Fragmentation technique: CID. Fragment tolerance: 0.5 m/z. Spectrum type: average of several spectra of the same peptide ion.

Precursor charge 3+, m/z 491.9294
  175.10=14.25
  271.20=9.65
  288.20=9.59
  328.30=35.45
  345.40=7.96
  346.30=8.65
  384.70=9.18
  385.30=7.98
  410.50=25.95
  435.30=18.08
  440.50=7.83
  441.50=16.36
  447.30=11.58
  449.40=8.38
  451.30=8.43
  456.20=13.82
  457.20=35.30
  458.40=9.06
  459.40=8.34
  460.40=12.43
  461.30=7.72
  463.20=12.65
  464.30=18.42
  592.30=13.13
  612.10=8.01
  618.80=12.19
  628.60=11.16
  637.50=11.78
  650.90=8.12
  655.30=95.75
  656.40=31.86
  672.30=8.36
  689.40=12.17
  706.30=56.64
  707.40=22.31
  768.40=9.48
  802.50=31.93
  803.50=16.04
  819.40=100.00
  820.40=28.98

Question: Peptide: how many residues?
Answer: 12 residues in total.

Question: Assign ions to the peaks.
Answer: 175.10: y1 +R, 288.20: y2 +L, 435.30: y3 +F, 655.30: y5 +YG, 328.30: y5^2, 768.40: y6 +L, 384.70: y6^2, 637.50: y10^2, 592.30: b5, 706.30: b6 +N, 819.40: b7 +L, 410.50: b7^2, 271.20: y2-NH3, 656.40: y5+i, 707.40: b6+i, 820.40: b7+i

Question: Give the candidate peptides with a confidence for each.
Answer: ISDYLNLYGFLR
Posterior probability: 99%
Not ruled out: n/a

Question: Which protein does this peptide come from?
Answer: Glutathionyl-hydroquinone reductase YqjG (yqjG, P42620), residues 264 to 275.

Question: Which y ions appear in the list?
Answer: y1, y2, y3, y5, y6 and y10.

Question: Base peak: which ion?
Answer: Ion b7 is the peak at m/z 819.40: the first 7 residues (ISDYLNL), charge 1+.